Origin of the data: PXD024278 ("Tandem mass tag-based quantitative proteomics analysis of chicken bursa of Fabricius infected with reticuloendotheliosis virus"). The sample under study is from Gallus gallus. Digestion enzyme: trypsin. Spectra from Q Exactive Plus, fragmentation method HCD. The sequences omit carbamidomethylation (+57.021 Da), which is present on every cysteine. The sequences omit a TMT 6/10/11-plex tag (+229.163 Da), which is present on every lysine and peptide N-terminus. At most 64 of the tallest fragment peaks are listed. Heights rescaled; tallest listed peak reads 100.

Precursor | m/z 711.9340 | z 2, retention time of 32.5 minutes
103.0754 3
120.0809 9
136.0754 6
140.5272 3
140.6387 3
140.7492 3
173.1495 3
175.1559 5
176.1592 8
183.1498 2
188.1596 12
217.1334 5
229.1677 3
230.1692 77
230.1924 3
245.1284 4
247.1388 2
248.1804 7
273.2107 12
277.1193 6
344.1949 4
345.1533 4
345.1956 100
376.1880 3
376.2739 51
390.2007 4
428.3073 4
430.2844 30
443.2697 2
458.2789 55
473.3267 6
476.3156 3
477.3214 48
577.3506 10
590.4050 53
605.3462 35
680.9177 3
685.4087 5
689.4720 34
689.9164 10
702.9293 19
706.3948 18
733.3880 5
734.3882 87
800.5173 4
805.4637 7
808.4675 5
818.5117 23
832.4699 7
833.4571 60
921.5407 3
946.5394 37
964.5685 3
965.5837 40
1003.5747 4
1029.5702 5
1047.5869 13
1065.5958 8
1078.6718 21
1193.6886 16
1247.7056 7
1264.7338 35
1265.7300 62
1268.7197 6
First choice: DIFEVLTK
Chance of being right: 99%
Monoisotopic mass: 1421.8536 Da; Precursor mass error: -0.1 ppm; Observed mass: 1421.853 Da; Residues the ladder does not order: none
Fragment ions:
ion	m/z
imm. F	120.08
tag ion	230.17
int(FE)	277.12
b1	345.20
int(FEV)	376.19
y1	376.27
int(IFE)	390.20
a2	430.28
b2	458.28
y2	477.32
a3	577.35
y3	590.41
b3	605.35
y4	689.47
prec-H2O^2	702.93
a4	706.39
b4	734.39
a5	805.46
y5	818.51
b5	833.46
b6	946.54
y6	965.58
b7-H2O	1029.57
b7	1047.59
y7	1078.67